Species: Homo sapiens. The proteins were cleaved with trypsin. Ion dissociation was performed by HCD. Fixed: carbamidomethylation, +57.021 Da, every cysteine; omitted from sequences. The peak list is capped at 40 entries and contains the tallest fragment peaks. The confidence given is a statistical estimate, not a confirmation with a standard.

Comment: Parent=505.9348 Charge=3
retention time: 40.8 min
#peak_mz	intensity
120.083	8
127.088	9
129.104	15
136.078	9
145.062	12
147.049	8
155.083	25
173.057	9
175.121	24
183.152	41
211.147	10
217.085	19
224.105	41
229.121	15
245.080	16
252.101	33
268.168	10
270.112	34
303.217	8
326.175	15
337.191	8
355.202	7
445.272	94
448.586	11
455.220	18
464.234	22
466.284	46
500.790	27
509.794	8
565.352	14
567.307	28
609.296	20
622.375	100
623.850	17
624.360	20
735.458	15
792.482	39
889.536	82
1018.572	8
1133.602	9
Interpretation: DGPLDEPGLGVYKR
Match probability: 0.99
PTMs: none
Precursor error: +6.4 ppm
Intensity explained: 86%
Bonds covered: 12 of 13
Protein: Rhomboid-related protein 1 (RHBDL1, O75783)
Observed mass: 1514.783 Da
Peak identities:
ion	m/z
int GP-CO	127.09
immonium Y	136.08
a2	145.06
int GP	155.08
b2	173.06
y1	175.12
int PL-CO	183.15
int PL	211.15
int DE-CO	217.09
int LD	229.12
int DE	245.08
b3-H2O	252.10
int GPL	268.17
b3	270.11
y2	303.22
int PLD	326.18
y8++	445.27
y12+++	448.59
int PLDE	455.22
y3	466.28
y9-H2O++	500.79
y9++	509.79
y4	565.35
y10++	567.31
int PLDEPG	609.30
y5	622.38
y11++	623.85
y6	735.46
y7	792.48
y8	889.54
y9	1018.57
y10	1133.60